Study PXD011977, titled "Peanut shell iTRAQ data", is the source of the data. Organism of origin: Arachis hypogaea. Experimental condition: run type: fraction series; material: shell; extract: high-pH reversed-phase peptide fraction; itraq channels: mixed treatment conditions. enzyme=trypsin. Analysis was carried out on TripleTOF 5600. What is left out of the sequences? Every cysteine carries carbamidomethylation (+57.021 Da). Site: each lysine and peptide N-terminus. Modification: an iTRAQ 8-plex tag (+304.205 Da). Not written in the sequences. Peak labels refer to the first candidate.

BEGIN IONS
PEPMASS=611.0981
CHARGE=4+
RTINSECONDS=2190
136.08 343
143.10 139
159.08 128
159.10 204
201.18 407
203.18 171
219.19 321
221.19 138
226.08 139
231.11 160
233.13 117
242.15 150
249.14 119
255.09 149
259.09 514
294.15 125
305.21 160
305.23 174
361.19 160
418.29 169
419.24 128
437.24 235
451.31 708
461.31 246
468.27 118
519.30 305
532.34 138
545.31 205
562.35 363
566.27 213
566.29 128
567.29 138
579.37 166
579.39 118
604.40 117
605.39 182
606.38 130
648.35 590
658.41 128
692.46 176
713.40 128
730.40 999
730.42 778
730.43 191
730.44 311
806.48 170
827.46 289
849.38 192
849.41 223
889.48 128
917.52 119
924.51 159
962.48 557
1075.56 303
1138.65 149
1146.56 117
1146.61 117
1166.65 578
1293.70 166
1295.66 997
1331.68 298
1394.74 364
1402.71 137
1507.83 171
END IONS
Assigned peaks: y1 +K at 451.31 | y2 +Q at 579.37 | y3 +L at 692.46 | y4 +N at 806.48 | b1 +R at 461.31 | b4 +PGD at 730.42 | b5 +P at 827.46 | b6 +P at 924.51 | b7^2 +L at 519.30 | b8 +E at 1166.65 | b9 +E at 1295.66 | b9^2 at 648.35 | b10 +V at 1394.74 | b11 +L at 1507.83 | y2-NH3 at 562.35 | y5-NH3 at 917.52 | b4-NH3 at 713.40 | int. PPLE at 437.24
Suggested sequence: RPGDPPLEEVLQNLQK, 99%
PTMs: only the fixed ones
Elemental formula: C94[13C]14H181N29[15N]2O32
Theoretical neutral mass: 2440.3899 Da
Precursor mass error: -10.9 ppm
Cleavages seen: 13 of 15
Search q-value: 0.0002
Neutral mass: 2440.363 Da